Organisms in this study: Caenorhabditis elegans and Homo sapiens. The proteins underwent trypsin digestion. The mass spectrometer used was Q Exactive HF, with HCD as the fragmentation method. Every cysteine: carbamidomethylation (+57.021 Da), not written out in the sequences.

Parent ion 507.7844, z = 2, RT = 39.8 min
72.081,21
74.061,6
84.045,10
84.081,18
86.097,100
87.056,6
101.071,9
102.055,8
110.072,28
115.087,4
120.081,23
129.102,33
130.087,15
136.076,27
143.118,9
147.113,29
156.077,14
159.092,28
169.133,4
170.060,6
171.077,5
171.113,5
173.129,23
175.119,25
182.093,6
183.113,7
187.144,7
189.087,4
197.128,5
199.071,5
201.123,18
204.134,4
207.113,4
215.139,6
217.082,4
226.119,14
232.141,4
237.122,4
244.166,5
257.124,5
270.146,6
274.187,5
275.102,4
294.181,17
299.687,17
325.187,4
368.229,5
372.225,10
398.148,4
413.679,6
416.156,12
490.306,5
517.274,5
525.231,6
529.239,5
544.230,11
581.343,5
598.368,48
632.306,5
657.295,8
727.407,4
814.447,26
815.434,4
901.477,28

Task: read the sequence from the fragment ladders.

The precursor's neutral mass is 1013.554 Da, given m/z 507.7844 and charge 2+.

The y ions, taken from the C-terminus, build up from water plus a proton (19.018):
y1 175.119: +156.101 = R
y2 274.187: +99.068 = V
y? 598.368: +324.181 = an unresolved gap
y? 727.407: +129.039 = E
y? 814.447: +87.040 = S
y? 901.477: +87.030 = S
Remainder from the last y ion to MH+: 113.08 = L/I

That gives LSSE[gap 324.181]VR; these steps do not settle the rest. Each L may be isoleucine.

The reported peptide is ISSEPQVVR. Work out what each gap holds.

Gap 324.181 -> PQV (324.180)
Total: 1013.551 Da calculated, 1013.554 Da from the precursor.

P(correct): 0.99
What each peak is:
* 72.081 = V immonium
* 84.045 = E-H2O immonium
* 86.097 = L/I immonium
* 101.071 = Q immonium
* 102.055 = E immonium
* 173.129 = a2
* 175.119 = y1
* 183.113 = b2-H2O
* 189.087 = int. SE-CO
* 199.071 = int. SE-H2O
* 201.123 = b2
* 217.082 = int. SE
* 226.119 = int. PQ
* 270.146 = b3-H2O
* 274.187 = y2
* 299.687 = y5(2+)
* 325.187 = int. PQV
* 581.343 = y5-NH3
* 598.368 = y5
* 727.407 = y6
* 814.447 = y7
* 901.477 = y8